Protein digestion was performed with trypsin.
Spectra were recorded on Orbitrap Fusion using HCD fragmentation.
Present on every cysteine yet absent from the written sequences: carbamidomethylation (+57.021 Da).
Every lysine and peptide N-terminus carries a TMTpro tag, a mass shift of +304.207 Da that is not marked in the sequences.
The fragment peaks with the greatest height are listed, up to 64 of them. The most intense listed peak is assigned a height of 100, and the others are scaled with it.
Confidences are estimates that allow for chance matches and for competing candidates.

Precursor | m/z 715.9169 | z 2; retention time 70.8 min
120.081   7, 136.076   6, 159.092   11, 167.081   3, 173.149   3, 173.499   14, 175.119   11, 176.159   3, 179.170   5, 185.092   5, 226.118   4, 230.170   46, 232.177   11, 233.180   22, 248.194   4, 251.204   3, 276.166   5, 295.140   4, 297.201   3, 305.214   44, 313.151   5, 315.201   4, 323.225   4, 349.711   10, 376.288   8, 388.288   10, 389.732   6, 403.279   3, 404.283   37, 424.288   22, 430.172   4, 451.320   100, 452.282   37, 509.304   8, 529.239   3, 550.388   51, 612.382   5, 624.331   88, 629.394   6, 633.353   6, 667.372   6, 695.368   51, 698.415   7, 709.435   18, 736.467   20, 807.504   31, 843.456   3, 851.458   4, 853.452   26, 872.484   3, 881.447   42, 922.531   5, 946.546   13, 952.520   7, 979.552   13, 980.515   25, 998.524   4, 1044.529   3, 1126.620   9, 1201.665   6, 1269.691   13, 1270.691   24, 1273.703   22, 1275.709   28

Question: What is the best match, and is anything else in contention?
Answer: FGDAWVK
Reliability: confident

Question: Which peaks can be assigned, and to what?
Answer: immonium F 120.081; immonium W 159.092; cleaved tag 305.214; a1 424.288; int. GDAW 430.172; y1 451.320; b1 452.282; b2 509.304; y2 550.388; b3 624.331; a4 667.372; b4 695.368; y3 736.467; y4 807.504; a5 853.452; b5 881.447; y5 922.531; a6 952.520; y6 979.552; b6 980.515

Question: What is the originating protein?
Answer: Acetyl-coenzyme A synthetase (Acss1, D3ZZN3), residues 390 to 396.

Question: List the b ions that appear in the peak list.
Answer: b1, b2, b3, b4, b5 and b6.

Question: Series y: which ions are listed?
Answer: y1, y2, y3, y4, y5 and y6.

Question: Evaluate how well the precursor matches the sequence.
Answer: Theory gives m/z 715.9180; the error is then -1.6 ppm.